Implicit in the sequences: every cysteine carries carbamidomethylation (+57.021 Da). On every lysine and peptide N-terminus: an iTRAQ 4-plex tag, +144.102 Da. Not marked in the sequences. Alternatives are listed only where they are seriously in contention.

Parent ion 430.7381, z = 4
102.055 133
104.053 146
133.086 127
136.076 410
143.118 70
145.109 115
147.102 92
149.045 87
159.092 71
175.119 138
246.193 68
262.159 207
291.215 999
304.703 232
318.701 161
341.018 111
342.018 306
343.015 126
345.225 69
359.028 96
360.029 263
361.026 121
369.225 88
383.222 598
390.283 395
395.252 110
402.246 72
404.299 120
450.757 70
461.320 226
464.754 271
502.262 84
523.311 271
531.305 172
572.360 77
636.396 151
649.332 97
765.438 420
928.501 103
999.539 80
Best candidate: IHQIEYAMEAVK 0.99
Elemental formula: C72[13C]6H126N18[15N]2O21S
Intensity explained: 63%
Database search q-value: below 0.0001
Source protein: Proteasome subunit alpha type-1 (Psma1, Q9R1P4)
Residues: 19-30
Observed mass: 1718.923 Da
Interpreted peaks:
291.215  y1
390.283  y2
461.320  y3
395.252  b2
523.311  b3
262.159  b3++
636.396  b4
318.701  b4++
765.438  b5
383.222  b5++
928.501  b6
464.754  b6++
999.539  b7
102.055  imm. E
104.053  imm. M
136.076  imm. Y
145.109  intact tag

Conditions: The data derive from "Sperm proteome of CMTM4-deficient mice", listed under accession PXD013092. organism=Mus musculus. Sample details: material: sperm; itraq mix: Cmtm4 knockout and wild type. Digestion protease: trypsin. Acquisition instrument: Q Exactive.